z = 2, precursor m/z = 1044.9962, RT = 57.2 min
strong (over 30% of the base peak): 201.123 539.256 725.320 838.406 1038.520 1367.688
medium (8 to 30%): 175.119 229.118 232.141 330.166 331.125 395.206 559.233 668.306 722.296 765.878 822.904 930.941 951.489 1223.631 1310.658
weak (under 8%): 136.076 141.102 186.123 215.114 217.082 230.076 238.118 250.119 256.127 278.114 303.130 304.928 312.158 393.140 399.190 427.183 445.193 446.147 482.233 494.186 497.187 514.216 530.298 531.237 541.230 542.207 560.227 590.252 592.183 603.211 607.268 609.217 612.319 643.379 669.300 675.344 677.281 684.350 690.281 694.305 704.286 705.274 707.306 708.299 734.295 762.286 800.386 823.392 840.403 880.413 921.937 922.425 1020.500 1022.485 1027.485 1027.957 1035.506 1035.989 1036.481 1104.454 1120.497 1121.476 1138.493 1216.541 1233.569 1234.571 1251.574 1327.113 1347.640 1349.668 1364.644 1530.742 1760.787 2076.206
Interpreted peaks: 175.119 -> y1 +R | 232.141 -> y2 +G | 395.206 -> y3 +Y | 482.233 -> y4 +S | 539.256 -> y5 +G | 668.306 -> y6 +E | 725.320 -> y7 +G | 838.406 -> y8 +I | 951.489 -> y9 +L | 1038.520 -> y10 +S | 1223.631 -> y11 +K(+57.02) | 612.319 -> y11(2+) | 1310.658 -> y12 +S | 1367.688 -> y13 +G | 684.350 -> y13(2+) | 1530.742 -> y14 +Y | 765.878 -> y14(2+) | 822.904 -> y15(2+) +N | 880.413 -> y16(2+) +D | 930.941 -> y17(2+) +T | 229.118 -> b2 +DI | 330.166 -> b3 +T | 445.193 -> b4 +D | 559.233 -> b5 +N | 722.296 -> b6 +Y | 1138.493 -> b10 | 1251.574 -> b11 +L | 1364.644 -> b12 +I | 215.114 -> y2-NH3 | 707.306 -> y7-H2O | 708.299 -> y7-NH3 | 1020.500 -> y10-H2O | 1349.668 -> y13-H2O | 675.344 -> y13-H2O(2+) | 921.937 -> y17-H2O(2+) | 922.425 -> y17-NH3(2+) | 312.158 -> b3-H2O | 427.183 -> b4-H2O | 541.230 -> b5-H2O | 542.207 -> b5-NH3 | 704.286 -> b6-H2O | 705.274 -> b6-NH3 | 762.286 -> b7-NH3 | 1120.497 -> b10-H2O | 1121.476 -> b10-NH3 | 1233.569 -> b11-H2O | 1234.571 -> b11-NH3 | 1347.640 -> b12-NH3 | 201.123 -> a2 | 531.237 -> a5 | 694.305 -> a6 | 1035.989 -> p-H2O(2+) | 1036.481 -> p-NH3(2+) | 217.082 -> int TD | 230.076 -> int DN | 250.119 -> int NY-CO | 278.114 -> int NY | 331.125 -> int TDN | 393.140 -> int DNY | 494.186 -> int TDNY | 136.076 -> Y immonium
Plausible peptides:
1) DITDNYGSK(+57.02)SLIGEGSYGR	probable
Modifications: carbamidomethylation on K9
Formula: C88H137N25O34
Calculated monoisotopic mass: 2087.9760 Da
Backbone bonds with an ion: 17 of 18
Order not shown by the fragments: D1-I2

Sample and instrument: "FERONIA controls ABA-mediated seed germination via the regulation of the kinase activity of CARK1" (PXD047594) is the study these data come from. The sample was sourced from Arabidopsis thaliana. The study asks how the receptor-like kinase FERONIA controls ABA-mediated seed germination through the cytoplasmic kinase CARK1. The single deposited run is an LC-MS/MS analysis of CARK1 protein pulled down by immunoprecipitation, used to map the residues that FER phosphorylates. The proteins were cleaved with trypsin. The spectra come from Q Exactive HF, and fragmentation was by HCD.